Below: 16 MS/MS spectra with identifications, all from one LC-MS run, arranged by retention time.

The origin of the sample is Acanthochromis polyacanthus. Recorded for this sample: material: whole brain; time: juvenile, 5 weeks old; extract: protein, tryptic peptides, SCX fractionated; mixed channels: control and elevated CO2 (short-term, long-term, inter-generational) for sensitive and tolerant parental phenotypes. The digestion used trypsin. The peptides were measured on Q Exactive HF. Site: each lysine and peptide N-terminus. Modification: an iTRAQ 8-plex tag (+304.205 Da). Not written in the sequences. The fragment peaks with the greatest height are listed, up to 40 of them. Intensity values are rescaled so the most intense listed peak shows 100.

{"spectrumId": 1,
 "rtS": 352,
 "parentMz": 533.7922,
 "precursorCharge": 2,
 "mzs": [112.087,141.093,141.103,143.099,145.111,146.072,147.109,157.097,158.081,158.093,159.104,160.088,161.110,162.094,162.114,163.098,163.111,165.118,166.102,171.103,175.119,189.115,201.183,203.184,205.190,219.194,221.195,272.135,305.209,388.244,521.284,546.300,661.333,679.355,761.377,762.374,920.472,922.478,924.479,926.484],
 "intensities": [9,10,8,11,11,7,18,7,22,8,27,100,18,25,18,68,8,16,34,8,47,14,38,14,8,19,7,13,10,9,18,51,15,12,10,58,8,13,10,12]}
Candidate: TDSAVNR
ID confidence: 0.99
Formula: C36[13C]7H75N14[15N]O16
Calculated mass: 1065.5721 Da
Labelled peaks: 175.119: y1, 546.300: y5, 661.333: y6, 521.284: b2, 679.355: b4, 158.093: y1-NH3, 272.135: y2-NH3, 112.087: immonium R-NH3

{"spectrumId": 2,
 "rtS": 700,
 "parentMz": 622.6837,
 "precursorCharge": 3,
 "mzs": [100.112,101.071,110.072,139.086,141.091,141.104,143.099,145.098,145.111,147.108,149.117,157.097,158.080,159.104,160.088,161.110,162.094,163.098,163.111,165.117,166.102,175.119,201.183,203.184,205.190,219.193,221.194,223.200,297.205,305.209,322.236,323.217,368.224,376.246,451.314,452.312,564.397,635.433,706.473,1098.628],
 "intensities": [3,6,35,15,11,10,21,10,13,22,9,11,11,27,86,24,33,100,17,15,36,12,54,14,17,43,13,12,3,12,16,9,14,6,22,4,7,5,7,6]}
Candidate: M[+15.9949]ATHEQAAAALK
ID confidence: 0.90
Formula: C66[13C]14H136N22[15N]2O24S
Calculated mass: 1865.0290 Da
Labelled peaks: 451.314: y1, 564.397: y2, 635.433: y3, 706.473: y4, 101.071: immonium Q, 110.072: immonium H

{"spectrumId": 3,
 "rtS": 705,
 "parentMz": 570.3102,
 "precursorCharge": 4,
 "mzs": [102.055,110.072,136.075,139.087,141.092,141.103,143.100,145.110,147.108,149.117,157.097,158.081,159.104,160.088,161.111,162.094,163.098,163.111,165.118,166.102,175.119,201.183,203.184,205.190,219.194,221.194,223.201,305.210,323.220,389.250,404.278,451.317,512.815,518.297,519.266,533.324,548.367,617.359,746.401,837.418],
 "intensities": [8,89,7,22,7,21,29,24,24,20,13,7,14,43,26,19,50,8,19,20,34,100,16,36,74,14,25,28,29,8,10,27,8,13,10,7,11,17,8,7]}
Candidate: TKADHADNAEVEITR
ID confidence: 0.90
Formula: C82[13C]14H160N28[15N]2O33
Calculated mass: 2277.2174 Da
Labelled peaks: 175.119: y1, 389.250: y3, 518.297: y4, 617.359: y5, 746.401: y6, 512.815: b4++, 102.055: immonium E, 110.072: immonium H, 305.210: cleaved tag

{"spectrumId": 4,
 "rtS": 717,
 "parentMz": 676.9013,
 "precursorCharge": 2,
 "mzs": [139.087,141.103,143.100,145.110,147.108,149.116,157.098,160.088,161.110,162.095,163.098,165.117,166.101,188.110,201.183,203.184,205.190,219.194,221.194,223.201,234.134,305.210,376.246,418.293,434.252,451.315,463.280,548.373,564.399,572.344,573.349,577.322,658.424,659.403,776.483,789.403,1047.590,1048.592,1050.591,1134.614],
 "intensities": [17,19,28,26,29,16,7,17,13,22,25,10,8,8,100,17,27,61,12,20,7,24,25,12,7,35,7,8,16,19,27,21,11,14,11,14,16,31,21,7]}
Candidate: ASNPDLK
ID confidence: 0.99
Formula: C45[13C]14H101N15[15N]2O18
Calculated mass: 1351.7921 Da
Labelled peaks: 451.315: y1, 564.399: y2, 776.483: y4, 376.246: b1, 463.280: b2, 577.322: b3, 789.403: b5, 305.210: cleaved tag

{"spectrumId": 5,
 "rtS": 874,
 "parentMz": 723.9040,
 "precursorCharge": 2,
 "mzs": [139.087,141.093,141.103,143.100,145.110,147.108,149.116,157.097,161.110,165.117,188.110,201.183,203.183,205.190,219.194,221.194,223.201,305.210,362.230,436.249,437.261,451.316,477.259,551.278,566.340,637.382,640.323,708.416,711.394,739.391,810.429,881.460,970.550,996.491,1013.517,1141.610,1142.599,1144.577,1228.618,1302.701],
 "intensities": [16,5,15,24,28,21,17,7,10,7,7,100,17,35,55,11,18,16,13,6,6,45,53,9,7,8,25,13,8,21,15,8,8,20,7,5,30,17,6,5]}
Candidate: GDYVAADK
ID confidence: 0.99
Formula: C50[13C]14H103N15[15N]2O20
Calculated mass: 1445.7976 Da
From protein: Gamma-soluble NSF attachment protein (A0A3Q1GNK1)
Location: 202-209
Labelled peaks: 451.316: y1, 566.340: y2, 637.382: y3, 708.416: y4, 970.550: y6, 362.230: b1, 477.259: b2, 640.323: b3, 739.391: b4, 810.429: b5, 881.460: b6, 996.491: b7, 711.394: a4, 305.210: cleaved tag

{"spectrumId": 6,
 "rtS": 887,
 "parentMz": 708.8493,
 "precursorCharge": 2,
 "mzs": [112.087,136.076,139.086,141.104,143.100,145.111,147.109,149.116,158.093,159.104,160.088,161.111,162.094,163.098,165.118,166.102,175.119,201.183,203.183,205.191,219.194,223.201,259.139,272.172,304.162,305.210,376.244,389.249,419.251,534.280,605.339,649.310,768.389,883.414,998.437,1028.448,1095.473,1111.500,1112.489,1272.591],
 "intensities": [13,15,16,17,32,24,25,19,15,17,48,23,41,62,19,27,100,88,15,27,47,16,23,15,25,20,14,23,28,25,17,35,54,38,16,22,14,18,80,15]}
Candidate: NDDYSEITR
ID confidence: 0.99
Formula: C52[13C]7H93N16[15N]O23
Calculated mass: 1415.6835 Da
Labelled peaks: 175.119: y1, 389.249: y3, 768.389: y6, 883.414: y7, 998.437: y8, 419.251: b1, 534.280: b2, 649.310: b3, 1028.448: b6, 158.093: y1-NH3, 259.139: y2-NH3, 112.087: immonium R-NH3, 136.076: immonium Y, 305.210: cleaved tag

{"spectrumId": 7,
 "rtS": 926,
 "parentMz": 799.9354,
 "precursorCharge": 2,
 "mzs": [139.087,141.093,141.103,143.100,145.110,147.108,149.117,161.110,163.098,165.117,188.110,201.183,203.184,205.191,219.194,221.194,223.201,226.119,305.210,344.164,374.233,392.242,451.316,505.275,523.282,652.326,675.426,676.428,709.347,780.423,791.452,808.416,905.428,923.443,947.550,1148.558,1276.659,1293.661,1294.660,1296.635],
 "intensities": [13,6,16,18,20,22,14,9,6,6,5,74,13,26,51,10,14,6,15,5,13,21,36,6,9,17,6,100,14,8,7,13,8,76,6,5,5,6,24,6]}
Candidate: SMEGVDPQK
ID confidence: 0.99
Formula: C54[13C]14H115N17[15N]2O22S
Calculated mass: 1597.8595 Da
Labelled peaks: 451.316: y1, 676.428: y3, 791.452: y4, 947.550: y6, 392.242: b1, 523.282: b2, 652.326: b3, 709.347: b4, 808.416: b5, 923.443: b6, 1148.558: b8, 505.275: b2-H2O, 905.428: b6-H2O, 780.423: a5, 226.119: internal-PQ, 305.210: cleaved tag

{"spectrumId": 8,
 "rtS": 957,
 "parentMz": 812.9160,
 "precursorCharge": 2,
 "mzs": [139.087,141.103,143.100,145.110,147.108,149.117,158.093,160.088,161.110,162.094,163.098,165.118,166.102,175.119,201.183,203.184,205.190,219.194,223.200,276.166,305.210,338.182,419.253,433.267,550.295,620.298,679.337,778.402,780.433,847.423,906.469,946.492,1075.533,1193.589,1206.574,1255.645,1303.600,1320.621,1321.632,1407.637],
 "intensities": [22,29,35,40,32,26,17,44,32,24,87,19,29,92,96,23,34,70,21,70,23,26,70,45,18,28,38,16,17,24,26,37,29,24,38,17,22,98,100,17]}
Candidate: NMEVQVSQETR
ID confidence: 0.99
Formula: C59[13C]7H113N20[15N]O24S
Calculated mass: 1623.8193 Da
Labelled peaks: 175.119: y1, 276.166: y2, 620.298: y5, 847.423: y7, 946.492: y8, 1075.533: y9, 1206.574: y10, 419.253: b1, 550.295: b2, 679.337: b3, 778.402: b4, 906.469: b5, 158.093: y1-NH3, 305.210: cleaved tag

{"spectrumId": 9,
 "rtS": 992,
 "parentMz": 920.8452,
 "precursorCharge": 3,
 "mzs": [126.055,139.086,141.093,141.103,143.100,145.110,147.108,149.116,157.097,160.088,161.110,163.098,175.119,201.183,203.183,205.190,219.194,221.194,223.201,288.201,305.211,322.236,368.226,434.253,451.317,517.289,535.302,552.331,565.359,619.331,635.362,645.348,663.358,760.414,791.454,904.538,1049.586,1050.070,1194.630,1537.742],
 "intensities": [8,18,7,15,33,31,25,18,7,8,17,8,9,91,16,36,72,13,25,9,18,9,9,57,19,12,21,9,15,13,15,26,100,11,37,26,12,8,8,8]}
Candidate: ETQPPPPKEEDLPENK
ID confidence: 0.99
Formula: C101[13C]21H198N29[15N]3O39
Calculated mass: 2759.5110 Da
From protein: Stress-induced-phosphoprotein 1 (A0A3Q1GF25)
Location: 206-221
Labelled peaks: 451.317: y1, 565.359: y2, 791.454: y4, 904.538: y5, 1049.586: y13++, 434.253: b1, 535.302: b2, 663.358: b3, 760.414: b4, 517.289: b2-H2O, 645.348: b3-H2O, 635.362: a3, 305.211: cleaved tag

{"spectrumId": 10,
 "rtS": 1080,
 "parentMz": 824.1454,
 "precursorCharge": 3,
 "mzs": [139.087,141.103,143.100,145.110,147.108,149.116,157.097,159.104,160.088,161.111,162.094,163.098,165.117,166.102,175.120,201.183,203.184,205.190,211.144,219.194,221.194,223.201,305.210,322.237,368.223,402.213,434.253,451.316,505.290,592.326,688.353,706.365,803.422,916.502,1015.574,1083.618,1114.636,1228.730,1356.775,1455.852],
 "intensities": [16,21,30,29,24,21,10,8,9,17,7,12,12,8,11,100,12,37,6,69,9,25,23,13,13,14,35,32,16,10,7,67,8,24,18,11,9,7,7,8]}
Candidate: EASNPLVVQEESKK
ID confidence: 0.99
Formula: C87[13C]21H184N27[15N]3O34
Calculated mass: 2469.4207 Da
From protein: Protein disulfide-isomerase (A0A3Q1H9U4)
Location: 464-477
Labelled peaks: 451.316: y1, 1228.730: y5, 1356.775: y6, 1455.852: y7, 434.253: b1, 505.290: b2, 592.326: b3, 706.365: b4, 803.422: b5, 916.502: b6, 1015.574: b7, 1114.636: b8, 688.353: b4-H2O, 305.210: cleaved tag

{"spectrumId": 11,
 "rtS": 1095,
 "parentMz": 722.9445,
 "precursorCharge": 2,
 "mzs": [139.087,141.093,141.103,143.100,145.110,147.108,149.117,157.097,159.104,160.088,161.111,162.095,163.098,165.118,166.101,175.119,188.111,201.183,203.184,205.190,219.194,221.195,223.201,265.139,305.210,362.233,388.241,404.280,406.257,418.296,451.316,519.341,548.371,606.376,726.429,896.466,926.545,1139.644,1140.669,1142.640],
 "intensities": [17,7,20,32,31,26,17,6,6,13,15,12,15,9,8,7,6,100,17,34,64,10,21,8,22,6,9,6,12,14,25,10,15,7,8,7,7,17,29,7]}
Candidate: TLSLTSSK
ID confidence: 0.90
Formula: C49[13C]14H113N15[15N]2O20
Calculated mass: 1443.8758 Da
From protein: Leucine-rich repeat-containing protein 15-like (A0A3Q1F618)
Location: 122-129
Labelled peaks: 451.316: y1, 726.429: y4, 926.545: y6, 406.257: b1, 519.341: b2, 606.376: b3, 305.210: cleaved tag

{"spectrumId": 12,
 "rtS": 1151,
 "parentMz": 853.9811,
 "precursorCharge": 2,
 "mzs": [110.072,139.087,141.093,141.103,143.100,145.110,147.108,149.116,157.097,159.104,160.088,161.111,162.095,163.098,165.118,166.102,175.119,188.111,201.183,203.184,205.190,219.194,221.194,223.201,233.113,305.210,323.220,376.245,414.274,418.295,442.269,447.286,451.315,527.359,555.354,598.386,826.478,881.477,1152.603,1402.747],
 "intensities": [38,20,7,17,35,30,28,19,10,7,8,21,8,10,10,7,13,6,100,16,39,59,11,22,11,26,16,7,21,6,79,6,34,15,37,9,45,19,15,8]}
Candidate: HLPNDPMFK
ID confidence: 0.99
Formula: C64[13C]14H123N19[15N]2O19S
Calculated mass: 1705.9435 Da
Labelled peaks: 451.315: y1, 598.386: y2, 826.478: y4, 1152.603: y7, 442.269: b1, 555.354: b2, 881.477: b5, 414.274: a1, 527.359: a2, 110.072: immonium H, 305.210: cleaved tag

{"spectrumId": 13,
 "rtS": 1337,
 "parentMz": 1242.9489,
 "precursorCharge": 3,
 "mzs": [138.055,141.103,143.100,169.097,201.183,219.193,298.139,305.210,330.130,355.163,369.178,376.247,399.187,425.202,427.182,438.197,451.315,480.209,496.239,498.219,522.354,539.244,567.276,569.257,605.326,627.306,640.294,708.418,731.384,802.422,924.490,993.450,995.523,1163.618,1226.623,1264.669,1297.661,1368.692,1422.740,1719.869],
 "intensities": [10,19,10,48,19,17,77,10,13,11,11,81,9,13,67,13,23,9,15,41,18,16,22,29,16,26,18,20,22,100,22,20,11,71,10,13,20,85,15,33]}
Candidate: APEEAPPTEAAPAEEAAAPAEGTTPAASEGEAK
ID confidence: 0.90
Formula: C145[13C]14H252N40[15N]2O60
Calculated mass: 3725.8369 Da
From protein: MARCKS-like 1a (A0A3Q1HLK1)
Location: 171-203
Labelled peaks: 451.315: y1, 522.354: y2, 708.418: y4, 924.490: y6, 995.523: y7, 1163.618: y9, 1264.669: y10, 1422.740: y12, 1719.869: y15, 376.247: b1, 731.384: b4, 802.422: b5, 1226.623: b9, 1297.661: b10, 1368.692: b11, 141.103: internal-AP-CO, 169.097: internal-AP, 298.139: internal-EAP, 330.130: internal-EEA, 355.163: internal-PAEG, 369.178: internal-EAAP, 399.187: internal-PTEA, 425.202: internal-PPTE, 427.182: internal-PEEA, 496.239: internal-PPTEA, 498.219: internal-PAEEA, 567.276: internal-PPTEAA, 569.257: internal-PAEEAA, 305.210: cleaved tag

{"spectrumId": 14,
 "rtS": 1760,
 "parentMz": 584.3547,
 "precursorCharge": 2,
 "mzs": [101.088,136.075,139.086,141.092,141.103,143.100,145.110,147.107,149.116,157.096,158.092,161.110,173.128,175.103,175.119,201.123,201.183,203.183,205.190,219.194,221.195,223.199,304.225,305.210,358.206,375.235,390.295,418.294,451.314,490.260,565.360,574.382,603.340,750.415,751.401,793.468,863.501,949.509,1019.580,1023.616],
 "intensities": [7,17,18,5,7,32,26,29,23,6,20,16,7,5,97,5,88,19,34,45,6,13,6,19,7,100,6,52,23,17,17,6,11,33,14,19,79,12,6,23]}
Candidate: LFLDSIR
ID confidence: 0.95
Formula: C47[13C]7H90N13[15N]O14
Calculated mass: 1166.6966 Da
Labelled peaks: 175.119: y1, 375.235: y3, 490.260: y4, 603.340: y5, 750.415: y6, 418.294: b1, 565.360: b2, 793.468: b4, 158.092: y1-NH3, 358.206: y3-NH3, 390.295: a1, 305.210: cleaved tag

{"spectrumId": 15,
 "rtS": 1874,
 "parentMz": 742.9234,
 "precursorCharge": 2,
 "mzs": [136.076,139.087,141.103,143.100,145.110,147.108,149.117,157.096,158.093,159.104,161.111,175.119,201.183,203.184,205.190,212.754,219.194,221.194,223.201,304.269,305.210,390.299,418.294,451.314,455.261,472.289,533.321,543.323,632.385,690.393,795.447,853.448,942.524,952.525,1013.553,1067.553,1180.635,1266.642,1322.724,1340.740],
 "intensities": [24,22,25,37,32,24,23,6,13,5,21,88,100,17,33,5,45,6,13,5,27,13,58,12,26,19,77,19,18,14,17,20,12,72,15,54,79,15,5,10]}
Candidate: LDVYFAPTVR
ID confidence: 0.99
Formula: C63[13C]7H109N16[15N]O18
Calculated mass: 1483.8342 Da
Labelled peaks: 175.119: y1, 472.289: y4, 543.323: y5, 690.393: y6, 853.448: y7, 952.525: y8, 1067.553: y9, 418.294: b1, 533.321: b2, 632.385: b3, 795.447: b4, 942.524: b5, 1013.553: b6, 158.093: y1-NH3, 455.261: y4-NH3, 390.299: a1, 136.076: immonium Y, 305.210: cleaved tag

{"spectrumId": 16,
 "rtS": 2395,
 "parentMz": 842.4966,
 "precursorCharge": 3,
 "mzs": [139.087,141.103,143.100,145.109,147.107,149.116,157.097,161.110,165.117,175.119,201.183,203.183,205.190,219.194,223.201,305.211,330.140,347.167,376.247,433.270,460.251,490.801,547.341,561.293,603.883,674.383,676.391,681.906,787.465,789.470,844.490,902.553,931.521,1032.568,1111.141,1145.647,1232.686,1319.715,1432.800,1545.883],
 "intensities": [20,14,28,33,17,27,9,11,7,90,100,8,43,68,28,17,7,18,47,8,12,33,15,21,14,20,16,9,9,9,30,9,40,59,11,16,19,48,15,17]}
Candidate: AGKDLISSLTSGLLTIGDR
ID confidence: 0.99
Formula: C96[13C]14H193N29[15N]2O35
Calculated mass: 2524.4686 Da
Labelled peaks: 175.119: y1, 347.167: y3, 460.251: y4, 561.293: y5, 674.383: y6, 787.465: y7, 844.490: y8, 931.521: y9, 1032.568: y10, 1145.647: y11, 1232.686: y12, 1319.715: y13, 1432.800: y14, 1545.883: y15, 376.247: b1, 433.270: b2, 490.801: b4++, 547.341: b5++, 603.883: b6++, 330.140: y3-NH3, 681.906: b8-H2O++, 789.470: b10-NH3++, 305.211: cleaved tag